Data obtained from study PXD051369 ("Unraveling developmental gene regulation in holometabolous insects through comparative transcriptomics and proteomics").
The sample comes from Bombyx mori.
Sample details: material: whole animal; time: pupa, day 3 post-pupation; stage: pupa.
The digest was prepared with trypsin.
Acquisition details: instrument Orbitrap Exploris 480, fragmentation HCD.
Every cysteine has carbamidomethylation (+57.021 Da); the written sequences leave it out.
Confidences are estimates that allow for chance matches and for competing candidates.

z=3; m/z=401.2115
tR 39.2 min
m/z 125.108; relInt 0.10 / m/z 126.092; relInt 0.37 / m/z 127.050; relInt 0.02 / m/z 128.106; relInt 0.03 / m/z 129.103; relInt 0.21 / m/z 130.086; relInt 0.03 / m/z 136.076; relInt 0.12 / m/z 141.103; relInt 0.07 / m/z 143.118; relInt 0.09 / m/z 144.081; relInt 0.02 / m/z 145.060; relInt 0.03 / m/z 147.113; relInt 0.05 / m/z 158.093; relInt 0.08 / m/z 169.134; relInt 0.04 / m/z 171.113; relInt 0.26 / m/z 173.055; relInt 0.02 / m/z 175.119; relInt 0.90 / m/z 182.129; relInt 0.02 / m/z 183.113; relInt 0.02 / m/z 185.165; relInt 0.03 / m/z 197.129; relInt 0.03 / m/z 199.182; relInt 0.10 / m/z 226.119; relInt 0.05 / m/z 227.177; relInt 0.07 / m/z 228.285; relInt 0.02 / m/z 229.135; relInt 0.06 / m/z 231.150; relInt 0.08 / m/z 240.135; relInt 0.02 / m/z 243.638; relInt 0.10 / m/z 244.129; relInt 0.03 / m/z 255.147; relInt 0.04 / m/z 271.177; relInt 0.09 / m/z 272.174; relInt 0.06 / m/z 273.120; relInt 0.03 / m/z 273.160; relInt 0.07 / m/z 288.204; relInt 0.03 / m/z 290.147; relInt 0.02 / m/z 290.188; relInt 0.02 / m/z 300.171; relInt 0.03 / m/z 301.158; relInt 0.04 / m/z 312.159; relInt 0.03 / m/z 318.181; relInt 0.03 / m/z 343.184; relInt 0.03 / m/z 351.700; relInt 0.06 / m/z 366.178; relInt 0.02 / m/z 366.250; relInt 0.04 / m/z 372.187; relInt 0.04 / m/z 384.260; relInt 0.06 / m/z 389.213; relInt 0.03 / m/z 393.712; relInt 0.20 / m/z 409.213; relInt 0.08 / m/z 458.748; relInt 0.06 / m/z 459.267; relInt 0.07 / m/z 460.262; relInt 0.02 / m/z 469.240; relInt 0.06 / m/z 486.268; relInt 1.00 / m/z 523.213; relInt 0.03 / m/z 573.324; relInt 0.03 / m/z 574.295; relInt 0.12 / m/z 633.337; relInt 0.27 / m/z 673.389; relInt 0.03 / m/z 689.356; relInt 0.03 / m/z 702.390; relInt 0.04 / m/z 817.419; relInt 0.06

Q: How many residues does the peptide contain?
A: The peptide has 11 residues.

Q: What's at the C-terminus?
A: R = arginine.

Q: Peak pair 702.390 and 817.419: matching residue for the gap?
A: Gap 115.029: aspartate (D), residue mass 115.027.

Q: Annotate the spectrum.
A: 175.119 is y(1) +R, 288.204 is y(2) +I, 459.267 is y(4) +NG, 574.295 is y(5) +D, 702.390 is y(6) +K, 351.700 is y(6) 2+, 817.419 is y(7) +D, 409.213 is y(7) 2+, 458.748 is y(8) 2+ +V, 173.055 is b(2) +DG, 372.187 is b(7) 2+, 158.093 is y(1)-NH3, 271.177 is y(2)-NH3, 343.184 is y(6)-NH3 2+, 145.060 is a(2)

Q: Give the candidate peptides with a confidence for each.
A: DGLVDKDNGIR (confidence 99%)

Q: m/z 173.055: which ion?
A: The peak at m/z 173.055 is the ion b(2), which here means the first 2 residues (DG), charge 1+.

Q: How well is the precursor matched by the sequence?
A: Error in ppm: +2.3 (calculated m/z 401.2106).

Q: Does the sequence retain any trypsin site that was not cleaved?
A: The chain stayed uncut after K6, which makes 1.